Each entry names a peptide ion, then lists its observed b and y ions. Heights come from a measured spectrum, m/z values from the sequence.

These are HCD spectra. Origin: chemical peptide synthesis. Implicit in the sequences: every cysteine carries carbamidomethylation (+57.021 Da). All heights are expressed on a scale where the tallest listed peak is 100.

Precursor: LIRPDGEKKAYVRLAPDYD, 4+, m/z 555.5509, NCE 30
134.045 41 <y1>
227.175 3 <b2>
297.108 8 <y2>
383.277 2 <b3>
509.632 1 <b13^3>
519.309 8 <b9^2>
554.827 5 <b10^2>
571.005 25 <b15^3>
595.356 7 <b5>
603.356 1 <b16^3>
636.359 5 <b11^2>
641.699 100 <b17^3>
652.378 2 <b6>
685.893 1 <b12^2>
696.053 18 <b18^3>
781.420 6 <b7>
856.004 3 <b15^2>
909.515 3 <b8>
962.044 17 <b17^2>

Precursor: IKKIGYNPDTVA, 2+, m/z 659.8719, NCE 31
189.123 70 <y2>
242.186 68 <b2>
483.365 57 <b4>
502.251 71 <y5>
515.290 73 <b9^2>
565.814 82 <b10^2>
703.450 78 <b6>
817.493 93 <b7>
1029.573 100 <b9>
1077.557 75 <y10>

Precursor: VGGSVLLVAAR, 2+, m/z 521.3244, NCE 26
157.097 16 <b2>
175.119 4 <y1>
214.119 8 <b3>
246.156 8 <y2>
301.151 23 <b4>
317.193 26 <y3>
321.719 1 <y6^2>
371.253 1 <y7^2>
400.219 18 <b5>
414.769 1 <y8^2>
416.262 43 <y4>
443.279 1 <y9^2>
471.790 1 <y10^2>
513.303 13 <b6>
529.346 65 <y5>
626.387 10 <b7>
642.430 100 <y6>
725.456 4 <b8>
741.498 27 <y7>
796.493 1 <b9>
828.530 10 <y8>
867.530 1 <b10>
885.552 28 <y9>
942.573 47 <y10>

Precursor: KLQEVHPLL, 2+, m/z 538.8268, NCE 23
132.102 1 <y1>
242.186 6 <b2>
245.186 3 <y2>
342.239 73 <y3>
368.211 9 <b6^2>
370.245 3 <b3>
416.737 15 <b7^2>
418.237 1 <y7^2>
473.279 100 <b8^2>
474.779 2 <y8^2>
479.298 10 <y4>
499.287 5 <b4>
578.366 7 <y5>
598.356 9 <b5>
707.409 11 <y6>
735.415 91 <b6>
832.468 1 <b7>
835.467 18 <y7>
948.551 20 <y8>

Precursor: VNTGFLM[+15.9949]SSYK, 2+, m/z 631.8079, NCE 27
147.113 8 <y1>
214.119 74 <b2>
310.176 7 <y2>
315.166 19 <b3>
372.188 3 <b4>
372.683 2 <y6^2>
397.208 6 <y3>
446.218 8 <y7^2>
474.728 2 <y8^2>
484.240 23 <y4>
519.256 3 <b5>
525.252 22 <y9^2>
582.274 10 <y10^2>
631.276 29 <y5>
744.360 52 <y6>
779.376 1 <b7>
891.428 35 <y7>
948.450 72 <y8>
1049.497 100 <y9>
1163.540 19 <y10>

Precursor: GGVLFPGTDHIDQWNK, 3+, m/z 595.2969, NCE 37
115.050 5 <b2>
147.113 28 <y1>
214.119 100 <b3>
261.156 52 <y2>
327.203 14 <b4>
447.235 13 <y3>
470.735 8 <y7^2>
474.271 2 <b5>
528.249 2 <y8^2>
575.294 16 <y4>
578.773 6 <y9^2>
607.283 18 <y10^2>
655.810 73 <y11^2>
690.321 28 <y5>
729.344 22 <y12^2>
803.405 13 <y6>
940.464 19 <y7>
1055.490 7 <y8>
1156.538 3 <y9>
1213.560 11 <y10>
1310.612 9 <y11>

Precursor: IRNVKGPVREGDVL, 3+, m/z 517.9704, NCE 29
132.102 32 <y1>
231.170 4 <y2>
270.192 1 <b2>
306.203 3 <b5^2>
334.714 5 <b6^2>
383.240 1 <b7^2>
384.235 3 <b3>
432.774 1 <b8^2>
442.745 4 <y8^2>
471.256 3 <y9^2>
483.304 12 <b4>
510.825 1 <b9^2>
535.304 1 <y10^2>
575.346 1 <b10^2>
603.857 2 <b11^2>
611.399 12 <b5>
661.370 100 <b12^2>
668.420 3 <b6>
688.362 2 <y6>
710.905 69 <b13^2>
719.910 2 <y13^2>
787.431 1 <y7>
884.484 5 <y8>
941.505 11 <y9>
1069.600 1 <y10>